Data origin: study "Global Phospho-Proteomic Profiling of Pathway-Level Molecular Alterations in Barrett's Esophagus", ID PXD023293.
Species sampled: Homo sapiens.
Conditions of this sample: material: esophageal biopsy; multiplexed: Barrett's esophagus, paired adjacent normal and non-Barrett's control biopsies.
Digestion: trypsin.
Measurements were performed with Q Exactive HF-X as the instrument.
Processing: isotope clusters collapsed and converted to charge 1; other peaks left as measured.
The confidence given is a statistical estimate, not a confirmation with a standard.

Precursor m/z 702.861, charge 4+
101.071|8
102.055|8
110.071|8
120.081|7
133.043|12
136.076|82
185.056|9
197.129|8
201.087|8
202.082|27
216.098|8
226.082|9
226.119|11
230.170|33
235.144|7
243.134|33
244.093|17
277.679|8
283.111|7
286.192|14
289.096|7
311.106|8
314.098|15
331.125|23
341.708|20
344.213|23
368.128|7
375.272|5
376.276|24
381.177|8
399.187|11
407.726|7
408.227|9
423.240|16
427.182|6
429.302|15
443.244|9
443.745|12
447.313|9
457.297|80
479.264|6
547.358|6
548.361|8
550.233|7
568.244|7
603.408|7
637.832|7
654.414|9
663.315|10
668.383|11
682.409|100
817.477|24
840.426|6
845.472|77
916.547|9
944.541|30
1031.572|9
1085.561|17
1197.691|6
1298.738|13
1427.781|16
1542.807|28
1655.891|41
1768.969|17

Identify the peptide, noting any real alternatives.
M[+15.9949]YGISLC[+57.0215]QAILDETK[+229.1629]GDYEK[+229.1629] [0.99]

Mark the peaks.
101.07,imm. Q
102.06,imm. E
133.04,imm. C(cam)
136.08,imm. Y
230.17,tag ion
283.11,a2
311.11,b2
368.13,b3
376.28,y1
550.23,b5-H2O
568.24,b5
663.32,b6-H2O
668.38,y3
840.43,y5
1197.69,y6
1298.74,y7
1427.78,y8
1542.81,y9
1655.89,y10
1768.97,y11

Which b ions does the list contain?
b2, b3 and b5.